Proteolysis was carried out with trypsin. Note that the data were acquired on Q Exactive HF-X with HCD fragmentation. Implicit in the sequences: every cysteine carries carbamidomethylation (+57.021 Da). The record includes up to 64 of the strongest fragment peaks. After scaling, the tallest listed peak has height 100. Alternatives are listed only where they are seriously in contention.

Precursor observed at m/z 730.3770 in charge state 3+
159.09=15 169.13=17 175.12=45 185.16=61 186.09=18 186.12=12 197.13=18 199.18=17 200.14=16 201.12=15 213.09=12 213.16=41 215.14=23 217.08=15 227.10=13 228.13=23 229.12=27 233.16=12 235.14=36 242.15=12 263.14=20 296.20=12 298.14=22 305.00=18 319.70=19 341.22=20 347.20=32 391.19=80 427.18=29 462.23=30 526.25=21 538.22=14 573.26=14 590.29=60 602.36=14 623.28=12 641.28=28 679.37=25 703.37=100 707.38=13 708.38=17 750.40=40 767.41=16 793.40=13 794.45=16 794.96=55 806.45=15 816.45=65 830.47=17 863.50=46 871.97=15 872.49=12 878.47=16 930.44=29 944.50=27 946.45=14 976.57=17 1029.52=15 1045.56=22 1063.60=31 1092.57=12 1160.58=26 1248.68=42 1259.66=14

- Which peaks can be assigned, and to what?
  175.12 -> y1 +R, 347.20 -> y3 +AT, 462.23 -> y4 +D, 590.29 -> y5 +Q, 703.37 -> y6 +L, 816.45 -> y7 +L, 944.50 -> y8 +Q, 1045.56 -> y9 +T, 1160.58 -> y10 +D, 1259.66 -> y11 +V, 263.14 -> b2 +YV, 391.19 -> b3 +Q, 930.44 -> b8, 1029.52 -> b9 +V, 573.26 -> y5-NH3, 235.14 -> a2, 298.14 -> int(PAE), 427.18 -> int(PAEE), 526.25 -> int(PAEEV), 641.28 -> int(PAEEVD)

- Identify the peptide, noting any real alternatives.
  1. YVQLPAEEVDTQLLQDATR [near certain, 99%]

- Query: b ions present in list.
  b2, b3, b8 and b9.

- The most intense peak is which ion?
  The peak at m/z 703.37 is assigned to y6, which represents the last 6 residues (LQDATR), charge 1+.

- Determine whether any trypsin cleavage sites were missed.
  Missed cleavages: none.

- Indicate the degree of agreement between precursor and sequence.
  A theoretical m/z of 730.3743 puts the error at +3.6 ppm.